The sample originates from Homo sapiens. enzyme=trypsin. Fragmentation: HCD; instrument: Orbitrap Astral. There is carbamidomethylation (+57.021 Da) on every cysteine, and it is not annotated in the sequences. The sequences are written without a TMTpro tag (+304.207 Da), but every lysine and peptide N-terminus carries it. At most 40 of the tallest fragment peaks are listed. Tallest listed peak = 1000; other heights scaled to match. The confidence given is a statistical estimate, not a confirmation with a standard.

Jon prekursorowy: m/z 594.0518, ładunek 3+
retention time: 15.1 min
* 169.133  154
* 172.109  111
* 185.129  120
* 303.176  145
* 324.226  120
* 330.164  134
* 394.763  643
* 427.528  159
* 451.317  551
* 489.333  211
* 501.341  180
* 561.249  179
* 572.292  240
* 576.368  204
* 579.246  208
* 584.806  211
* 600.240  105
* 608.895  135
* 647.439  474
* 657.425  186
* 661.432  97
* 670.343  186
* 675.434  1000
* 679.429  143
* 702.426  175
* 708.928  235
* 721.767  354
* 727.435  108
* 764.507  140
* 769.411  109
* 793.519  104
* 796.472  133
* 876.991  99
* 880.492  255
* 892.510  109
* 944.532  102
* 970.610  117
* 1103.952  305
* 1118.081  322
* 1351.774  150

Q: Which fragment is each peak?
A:
330.164 → internal SLE
451.317 → y1
489.333 → b2
576.368 → b3
647.439 → a4
657.425 → b4-H2O
675.434 → b4
679.429 → y3
970.610 → b7-H2O

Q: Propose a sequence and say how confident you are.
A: LASVILSLEVK
Match probability: 99%
Close rivals: none found

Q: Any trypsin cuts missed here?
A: There are none.